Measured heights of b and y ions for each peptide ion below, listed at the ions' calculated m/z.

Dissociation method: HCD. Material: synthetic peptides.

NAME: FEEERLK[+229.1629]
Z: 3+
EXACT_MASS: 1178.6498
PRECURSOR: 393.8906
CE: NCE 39
m/e, Relative, annotation
277.118, 4.0, b2
323.234, 28.0, y3^2
376.276, 63.0, y1
387.755, 61.0, y4^2
452.277, 85.0, y5^2
489.360, 42.0, y2
516.798, 100.0, y6^2
END

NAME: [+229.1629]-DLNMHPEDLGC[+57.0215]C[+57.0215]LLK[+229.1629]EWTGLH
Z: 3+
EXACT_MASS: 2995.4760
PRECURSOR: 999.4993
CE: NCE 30
m/e, Relative, annotation
156.077, 100.0, y1
269.161, 11.0, y2
326.182, 23.0, y3
345.197, 14.0, b1
420.715, 10.0, b5^2
427.230, 19.0, y4
458.281, 8.0, b2
533.763, 13.0, b7^2
550.309, 5.0, y7^2
572.324, 23.0, b3
591.277, 44.0, b8^2
606.851, 5.0, y8^2
613.309, 14.0, y5
647.819, 16.0, b9^2
676.329, 9.0, b10^2
703.365, 43.0, b4
742.352, 21.0, y6
756.345, 8.0, b11^2
823.423, 7.0, y11^2
836.360, 14.0, b12^2
840.424, 81.0, b5
851.934, 8.0, y12^2
892.902, 10.0, b13^2
908.476, 20.0, y13^2
949.444, 7.0, b14^2
965.989, 5.0, y14^2
1066.519, 3.0, b7
1079.037, 38.0, y16^2
1099.610, 16.0, y7
1128.073, 15.0, b15^2
1147.567, 5.0, y17^2
1181.546, 16.0, b8
1192.594, 19.0, b16^2
1212.694, 7.0, y8
1285.634, 10.0, b17^2
1294.630, 5.0, b9
1325.778, 4.0, y9
1336.158, 7.0, b18^2
1364.668, 11.0, b19^2
1421.211, 27.0, b20^2
1485.809, 4.0, y10
1702.861, 4.0, y12
END

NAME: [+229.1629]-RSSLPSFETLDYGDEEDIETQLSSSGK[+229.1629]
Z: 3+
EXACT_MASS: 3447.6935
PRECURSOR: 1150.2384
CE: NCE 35
m/e, Relative, annotation
376.276, 27.0, y1
386.271, 6.0, b1
429.256, 6.0, b6^2
433.297, 26.0, y2
502.790, 4.0, b7^2
520.329, 28.0, y3
560.335, 6.0, b3
567.311, 22.0, b8^2
607.361, 38.0, y4
617.835, 19.0, b9^2
673.419, 27.0, b4
674.377, 10.0, b10^2
694.393, 96.0, y5
731.891, 100.0, b11^2
770.472, 5.0, b5
807.477, 52.0, y6
813.422, 5.0, b12^2
841.933, 7.0, b13^2
857.504, 7.0, b6
899.446, 46.0, b14^2
935.536, 20.0, y7
963.968, 9.0, b15^2
1004.573, 10.0, b7
1028.489, 7.0, b16^2
1036.584, 37.0, y8
1086.003, 83.0, b17^2
1133.615, 20.0, b8
1142.545, 9.0, b18^2
1165.626, 31.0, y9
1207.066, 15.0, b19^2
1234.663, 8.0, b9
1278.710, 14.0, y10
1321.619, 8.0, b21^2
1347.747, 9.0, b10
1378.161, 3.0, b22^2
1393.737, 10.0, y11
1462.774, 38.0, b11
1522.780, 4.0, y12
1625.837, 4.0, b12
1651.822, 4.0, y13
1797.886, 4.0, b14
1823.871, 3.0, y15
1986.934, 4.0, y16
END

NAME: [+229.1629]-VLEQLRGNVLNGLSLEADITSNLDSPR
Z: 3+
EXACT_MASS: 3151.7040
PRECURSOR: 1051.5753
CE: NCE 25
m/e, Relative, annotation
175.119, 5.3, y1
272.172, 14.5, y2
329.239, 11.8, b1
359.204, 100.0, y3
442.323, 5.3, b2
474.231, 2.6, y4
484.808, 5.3, b6^2
570.340, 2.6, b8^2
571.365, 7.9, b3
587.315, 2.6, y5
619.875, 2.6, b9^2
676.417, 7.9, b10^2
701.358, 5.3, y6
733.438, 10.5, b11^2
761.949, 6.6, b12^2
788.390, 14.5, y7
818.491, 29.0, b13^2
862.007, 21.1, b14^2
889.437, 29.0, y8
918.549, 21.1, b15^2
983.070, 44.7, b16^2
1002.521, 39.5, y9
1018.589, 25.0, b17^2
1076.102, 67.1, b18^2
1117.548, 18.4, y10
1132.644, 30.3, b19^2
1183.168, 14.5, b20^2
1188.585, 31.6, y11
1227.651, 5.3, y23^2
1283.706, 3.9, b22^2
1291.680, 9.2, y24^2
1317.628, 17.1, y12
1340.248, 3.9, b23^2
1351.826, 5.3, b10
1356.202, 5.3, y25^2
1397.761, 69.7, b24^2
1412.744, 10.5, y26^2
1430.712, 5.3, y13
1441.277, 7.9, b25^2
END

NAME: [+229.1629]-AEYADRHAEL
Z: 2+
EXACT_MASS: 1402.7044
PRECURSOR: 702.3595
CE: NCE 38
m/e, Relative, annotation
301.207, 37.0, b1
430.250, 51.0, b2
468.243, 63.0, b6^2
469.241, 40.0, y4
536.772, 25.0, b7^2
572.291, 29.0, b8^2
593.313, 24.0, b3
625.342, 100.0, y5
636.812, 72.0, b9^2
664.350, 31.0, b4
779.377, 92.0, b5
811.406, 14.0, y7
935.478, 13.0, b6
974.469, 42.0, y8
1103.512, 20.0, y9
END

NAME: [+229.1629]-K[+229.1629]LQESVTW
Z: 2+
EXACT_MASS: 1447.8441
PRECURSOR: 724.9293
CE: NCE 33
m/e, Relative, annotation
205.097, 17.0, y1
306.145, 29.0, y2
479.310, 37.0, b4^2
522.826, 100.0, b5^2
572.361, 81.0, b6^2
587.428, 7.0, b1
622.884, 64.0, b7^2
700.512, 3.0, b2
828.571, 3.0, b3
957.613, 5.0, b4
1044.645, 9.0, b5
1143.714, 7.0, b6
1244.761, 2.0, b7
END

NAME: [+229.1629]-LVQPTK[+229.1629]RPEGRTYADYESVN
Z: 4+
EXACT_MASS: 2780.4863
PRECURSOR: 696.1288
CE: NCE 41
m/e, Relative, annotation
133.061, 100.0, y1
232.129, 9.0, y2
343.254, 27.0, b1
427.952, 6.0, b7^3
442.323, 23.0, b2
503.317, 4.0, b9^3
563.373, 6.0, b6^2
570.381, 18.0, b3
574.358, 4.0, b11^3
608.040, 1.0, b12^3
641.424, 8.0, b7^2
662.395, 4.0, b13^3
686.074, 8.0, b14^3
724.416, 85.0, b15^3
754.472, 6.0, b9^2
778.771, 8.0, b16^3
782.982, 2.0, b10^2
821.785, 25.0, b17^3
850.795, 7.0, b18^3
1086.120, 2.0, b15^2
END

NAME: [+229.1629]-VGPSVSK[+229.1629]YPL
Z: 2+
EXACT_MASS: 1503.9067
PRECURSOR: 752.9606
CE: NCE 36
m/e, Relative, annotation
229.155, 34.0, y2
329.239, 100.0, b1
386.260, 43.0, b2
392.218, 5.0, y3
483.313, 2.0, b3
557.355, 60.0, b7^2
570.345, 10.0, b4
638.887, 71.0, b8^2
669.413, 11.0, b5
687.413, 3.0, b9^2
749.476, 7.0, y4
756.445, 8.0, b6
836.508, 14.0, y5
935.576, 4.0, y6
1022.608, 3.0, y7
1113.703, 2.0, b7
1119.661, 19.0, y8
1176.683, 24.0, y9
1276.767, 4.0, b8
END